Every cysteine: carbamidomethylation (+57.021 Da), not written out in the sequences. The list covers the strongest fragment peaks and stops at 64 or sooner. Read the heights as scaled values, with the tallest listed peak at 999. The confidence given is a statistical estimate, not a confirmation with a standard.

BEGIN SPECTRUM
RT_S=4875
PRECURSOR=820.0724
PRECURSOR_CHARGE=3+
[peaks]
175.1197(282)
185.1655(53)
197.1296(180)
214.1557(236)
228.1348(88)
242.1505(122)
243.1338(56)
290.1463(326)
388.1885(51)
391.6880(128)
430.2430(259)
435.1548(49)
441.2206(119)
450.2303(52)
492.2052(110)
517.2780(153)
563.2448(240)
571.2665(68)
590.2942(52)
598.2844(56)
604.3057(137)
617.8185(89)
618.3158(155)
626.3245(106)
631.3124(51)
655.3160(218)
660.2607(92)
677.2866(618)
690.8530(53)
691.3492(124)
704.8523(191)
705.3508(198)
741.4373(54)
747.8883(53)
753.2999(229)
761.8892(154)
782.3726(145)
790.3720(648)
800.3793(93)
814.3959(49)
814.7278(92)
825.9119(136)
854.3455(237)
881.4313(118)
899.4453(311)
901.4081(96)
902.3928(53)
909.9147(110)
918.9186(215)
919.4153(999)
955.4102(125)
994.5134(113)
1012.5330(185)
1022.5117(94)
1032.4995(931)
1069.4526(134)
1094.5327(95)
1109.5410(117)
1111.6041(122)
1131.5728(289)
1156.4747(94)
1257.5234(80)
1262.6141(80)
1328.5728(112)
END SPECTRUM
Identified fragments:
m/z 175.1197: y1
m/z 290.1463: y2
m/z 492.2052: y4
m/z 563.2448: y5
m/z 677.2866: y6
m/z 790.3720: y7
m/z 919.4153: y8
m/z 1032.4995: y9
m/z 1131.5728: y10
m/z 1262.6141: y11
m/z 242.1505: b2
m/z 660.2607: y6-NH3
m/z 901.4081: y8-H2O
m/z 902.3928: y8-NH3
m/z 388.1885: b3-NH3
m/z 631.3124: b5-NH3
m/z 590.2942: b10-NH3^2
m/z 655.3160: b11-H2O^2
m/z 704.8523: b12-H2O^2
m/z 705.3508: b12-NH3^2
m/z 761.8892: b13-NH3^2
m/z 825.9119: b14-H2O^2
m/z 214.1557: a2
m/z 814.3959: precursor-NH3^3
m/z 228.1348: internal LN
m/z 243.1338: internal LE
m/z 814.7278: precursor-NH3^3 isotope
Suggested sequence: QLYKDKEFGSMVLELNASDDR (high, 99%)
Elemental formula: C106H168N28O37S
Theoretical neutral mass: 2457.1846 Da
Error: +4.4 ppm
Precursor neutral mass: 2457.195 Da

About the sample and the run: Sample species: Homo sapiens. Conditions of this sample: treatment: SP1 motif DNA; method: label-free; reduction/alkylation: TCEP and MMTS. The protein sample was treated with trypsin for digestion. The fragments were produced by HCD.